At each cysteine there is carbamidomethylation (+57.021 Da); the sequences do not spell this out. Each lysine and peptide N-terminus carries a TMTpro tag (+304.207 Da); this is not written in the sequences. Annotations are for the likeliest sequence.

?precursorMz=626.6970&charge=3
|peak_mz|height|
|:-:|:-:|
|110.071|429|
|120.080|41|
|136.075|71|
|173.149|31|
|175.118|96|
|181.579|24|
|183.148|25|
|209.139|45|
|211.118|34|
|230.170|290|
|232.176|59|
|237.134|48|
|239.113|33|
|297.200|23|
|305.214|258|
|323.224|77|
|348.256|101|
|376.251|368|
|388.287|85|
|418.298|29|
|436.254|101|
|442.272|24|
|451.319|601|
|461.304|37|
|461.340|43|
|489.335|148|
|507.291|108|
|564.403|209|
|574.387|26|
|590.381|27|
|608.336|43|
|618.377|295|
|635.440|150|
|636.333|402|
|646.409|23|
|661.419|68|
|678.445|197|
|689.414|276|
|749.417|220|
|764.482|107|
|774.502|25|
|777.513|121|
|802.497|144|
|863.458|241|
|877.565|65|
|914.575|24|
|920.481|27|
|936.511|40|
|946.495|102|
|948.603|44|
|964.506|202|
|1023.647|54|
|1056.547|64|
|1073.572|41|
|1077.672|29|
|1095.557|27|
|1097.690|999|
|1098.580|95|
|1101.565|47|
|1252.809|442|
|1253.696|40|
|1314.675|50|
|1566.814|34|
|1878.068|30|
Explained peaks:
- y1 +K, 451.319
- y2 +I, 564.403
- y3 +N, 678.445
- y4 +V, 777.513
- y5 +H, 914.575
- b1 +M, 436.254
- b2 +A, 507.291
- b3 +E, 636.333
- b4 +L, 749.417
- b5 +N, 863.458
- b6 +T, 964.506
- b7 +H, 1101.565
- b9 +VN, 1314.675
- y3-NH3, 661.419
- b6-H2O, 946.495
- a3, 608.336
- a6, 936.511
- a7, 1073.572
- parent, 1878.068
- imm. H, 110.071
- cleaved tag, 305.214
ID: MAELNTHVNIK
ID confidence: confident
Modifications: only the fixed ones
Theoretical neutral mass: 1877.0690 Da
Precursor mass error: +0.1 ppm
Explained intensity: 43%
Protein match: SPATS2-like protein (Spats2l, Q91WJ7)
Residues: 1-11
Organism: Mus musculus
Measured neutral mass: 1877.069 Da

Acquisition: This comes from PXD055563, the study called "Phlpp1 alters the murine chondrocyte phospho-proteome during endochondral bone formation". The sample comes from Mus musculus. Sample details: material: chondrocytes; extract: total protein (unenriched); fraction: 10. Proteolysis: trypsin. Acquisition was done on Orbitrap Fusion Lumos.